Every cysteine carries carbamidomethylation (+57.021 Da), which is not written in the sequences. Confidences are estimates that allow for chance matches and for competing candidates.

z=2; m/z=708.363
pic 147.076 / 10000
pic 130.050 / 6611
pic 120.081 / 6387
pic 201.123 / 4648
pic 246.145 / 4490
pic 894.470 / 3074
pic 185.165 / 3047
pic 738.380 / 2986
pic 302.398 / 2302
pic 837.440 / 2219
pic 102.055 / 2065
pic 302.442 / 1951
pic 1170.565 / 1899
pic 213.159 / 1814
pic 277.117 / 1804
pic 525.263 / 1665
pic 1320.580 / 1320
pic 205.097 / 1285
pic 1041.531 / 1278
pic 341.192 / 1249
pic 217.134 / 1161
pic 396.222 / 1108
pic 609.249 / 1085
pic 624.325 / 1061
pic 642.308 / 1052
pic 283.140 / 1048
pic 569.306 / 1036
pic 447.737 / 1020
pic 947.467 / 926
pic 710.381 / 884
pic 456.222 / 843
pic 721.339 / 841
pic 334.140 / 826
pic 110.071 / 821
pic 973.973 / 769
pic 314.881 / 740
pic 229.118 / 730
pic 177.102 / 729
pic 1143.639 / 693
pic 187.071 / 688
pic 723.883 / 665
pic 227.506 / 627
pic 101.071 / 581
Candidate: VPANLENVGFEVQ [99%]
Mods: none | Elemental formula: C63H98N16O21 | Theoretical neutral mass: 1414.7092 Da | Share of listed intensity explained: 65% | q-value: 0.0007 | From protein: Complement component C6 (C6, P13671) | Order not shown by the fragments: V1-E6
Matched peaks:
147.076 y1
246.145 y2
624.325 b6
738.380 b7
837.440 b8
894.470 b9
1041.531 b10
1170.565 b11
130.050 y1-NH3
229.118 y2-NH3
721.339 b7-NH3
710.381 a7
177.102 int. GF-CO
205.097 int. GF
277.117 int. FE
283.140 int. PAN
334.140 int. GFE
396.222 int. PANL
525.263 int. PANLE
101.071 immonium Q
102.055 immonium E
120.081 immonium F

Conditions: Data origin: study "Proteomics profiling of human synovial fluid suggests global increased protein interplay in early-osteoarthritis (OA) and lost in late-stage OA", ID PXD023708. Sampled organism(s): Homo sapiens. The sample: material: synovial fluid; clinical group: knee osteoarthritis. The proteins were cleaved with trypsin. Which instrument and fragmentation? Q Exactive HF-X and HCD.